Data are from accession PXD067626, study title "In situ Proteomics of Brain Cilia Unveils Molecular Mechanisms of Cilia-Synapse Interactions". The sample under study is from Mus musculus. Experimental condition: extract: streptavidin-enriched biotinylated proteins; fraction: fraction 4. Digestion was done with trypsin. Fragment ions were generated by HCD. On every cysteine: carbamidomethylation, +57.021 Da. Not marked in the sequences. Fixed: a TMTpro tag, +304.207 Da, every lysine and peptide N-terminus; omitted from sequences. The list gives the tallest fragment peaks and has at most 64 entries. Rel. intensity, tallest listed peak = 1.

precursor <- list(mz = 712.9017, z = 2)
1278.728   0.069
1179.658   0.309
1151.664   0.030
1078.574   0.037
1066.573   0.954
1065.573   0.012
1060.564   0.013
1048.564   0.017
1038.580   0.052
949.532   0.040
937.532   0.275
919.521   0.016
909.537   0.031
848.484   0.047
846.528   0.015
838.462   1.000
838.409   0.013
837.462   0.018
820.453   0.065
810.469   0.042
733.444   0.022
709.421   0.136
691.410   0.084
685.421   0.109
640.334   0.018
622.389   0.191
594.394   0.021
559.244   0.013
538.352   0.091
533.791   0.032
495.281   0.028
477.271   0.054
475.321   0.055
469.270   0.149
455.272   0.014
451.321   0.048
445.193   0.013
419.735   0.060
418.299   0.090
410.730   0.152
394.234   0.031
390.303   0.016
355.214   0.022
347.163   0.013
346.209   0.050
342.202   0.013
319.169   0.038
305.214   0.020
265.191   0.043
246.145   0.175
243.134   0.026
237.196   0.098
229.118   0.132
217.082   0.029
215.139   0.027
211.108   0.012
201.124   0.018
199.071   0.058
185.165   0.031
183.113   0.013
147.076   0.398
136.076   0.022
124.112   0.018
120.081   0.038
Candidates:
#1 LGFSEVELVQ | high, 99%
Modifications: only the fixed ones
Formula: C59[13C]7H106N12[15N]2O20
Calculated monoisotopic mass: 1423.7883 Da
Precursor error: +0.4 ppm
Intensity explained: 76%
Protein: Creatine kinase B-type (Ckb, Q04447)
Taxon: Mus musculus
Precursor neutral mass: 1423.789 Da
Peptide ends: one end was not made by the enzyme
Peak assignments: y1 at 147.076, y2 at 246.145, b1 at 418.299, b2 at 475.321, b3 at 622.389, b4 at 709.421, b5 at 838.462, b6 at 937.532, b7 at 1066.573, b8 at 1179.658, b9 at 1278.728, y2-NH3 at 229.118, y3-NH3 at 342.202, b4-H2O at 691.410, b5-H2O at 820.453, b6-H2O at 919.521, b7-H2O at 1048.564, a1 at 390.303, a3 at 594.394, a5 at 810.469, a6 at 909.537, a7 at 1038.580, a8 at 1151.664, int SE-H2O at 199.071, int EL-CO at 215.139, int SE at 217.082, int EL at 243.134, int SEVE at 445.193, imm F at 120.081, tag ion at 305.214